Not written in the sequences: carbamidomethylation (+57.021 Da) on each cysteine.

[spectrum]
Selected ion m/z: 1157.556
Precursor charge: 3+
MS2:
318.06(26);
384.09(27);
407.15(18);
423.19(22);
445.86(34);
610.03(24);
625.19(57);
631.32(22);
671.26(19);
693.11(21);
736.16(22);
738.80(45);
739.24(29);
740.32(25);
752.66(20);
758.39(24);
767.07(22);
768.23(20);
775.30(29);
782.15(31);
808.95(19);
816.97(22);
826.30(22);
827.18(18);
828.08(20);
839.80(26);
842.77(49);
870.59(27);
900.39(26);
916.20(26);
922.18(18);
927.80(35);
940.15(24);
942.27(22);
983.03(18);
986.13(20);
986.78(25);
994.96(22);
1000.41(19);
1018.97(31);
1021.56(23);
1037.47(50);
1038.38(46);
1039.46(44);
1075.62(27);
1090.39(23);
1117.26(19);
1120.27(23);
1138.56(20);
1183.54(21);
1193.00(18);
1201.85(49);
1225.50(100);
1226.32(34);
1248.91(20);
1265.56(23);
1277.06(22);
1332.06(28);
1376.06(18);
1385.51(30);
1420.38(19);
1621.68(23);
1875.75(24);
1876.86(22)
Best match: TQATDSGFVQPYKGDPFVGHLSTPISDSDFTR (90%)
PTMs: none; Calculated mass: 3469.6426 Da; Protein match: Photosystem I reaction center subunit XI (psaL, Q116L4); Neutral mass: 3469.646 Da; Order not fixed by the main ion series: T1-Q2, A3-F8, V9-D15, P16-V18, H20-L21, I25-D27, S28-D29, F30-R32
Assignments:
384.09,b4-H2O
423.19,y3
625.19,y5
738.80,y13^2
767.07,y14^2
940.15,y8
1037.47,y9
1138.56,y10
1225.50,y11
1226.32,y11 iso1
1332.06,y24^2
1621.68,y30^2
1875.75,y17
1876.86,y17 iso1

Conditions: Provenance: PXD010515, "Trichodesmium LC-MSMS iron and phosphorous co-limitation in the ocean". The sample derives from Trichodesmium erythraeum IMS101. Sample conditions: strain: IMS101. Proteins were cut into peptides with trypsin. Instrument = Orbitrap Fusion. The fragment scans are low resolution (about ±0.5 m/z).